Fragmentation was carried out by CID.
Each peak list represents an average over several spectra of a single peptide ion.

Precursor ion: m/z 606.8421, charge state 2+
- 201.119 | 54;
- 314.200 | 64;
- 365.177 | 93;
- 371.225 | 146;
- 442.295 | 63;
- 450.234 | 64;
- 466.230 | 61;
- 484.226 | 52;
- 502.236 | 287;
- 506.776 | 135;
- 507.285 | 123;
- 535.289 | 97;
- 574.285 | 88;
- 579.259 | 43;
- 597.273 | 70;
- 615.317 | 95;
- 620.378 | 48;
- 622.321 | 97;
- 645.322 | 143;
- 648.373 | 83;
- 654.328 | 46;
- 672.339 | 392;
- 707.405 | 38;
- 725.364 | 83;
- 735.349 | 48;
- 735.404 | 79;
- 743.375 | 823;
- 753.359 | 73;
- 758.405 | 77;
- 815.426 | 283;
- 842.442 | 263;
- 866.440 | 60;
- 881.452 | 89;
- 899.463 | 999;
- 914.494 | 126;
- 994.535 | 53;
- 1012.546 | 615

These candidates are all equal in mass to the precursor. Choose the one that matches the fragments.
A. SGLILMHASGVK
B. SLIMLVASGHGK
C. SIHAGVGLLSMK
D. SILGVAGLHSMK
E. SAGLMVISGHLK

D

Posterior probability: 99%
Marked peaks: 201.119 b2, 314.200 b3, 365.177 y3, 371.225 b4, 450.234 y9++, 484.226 y4-H2O, 502.236 y4, 506.776 y10++, 507.285 y10++ 13C, 615.317 y5, 654.328 y6-H2O, 672.339 y6, 725.364 y7-H2O, 743.375 y7, 842.442 y8, 881.452 y9-H2O, 899.463 y9, 994.535 y10-H2O, 1012.546 y10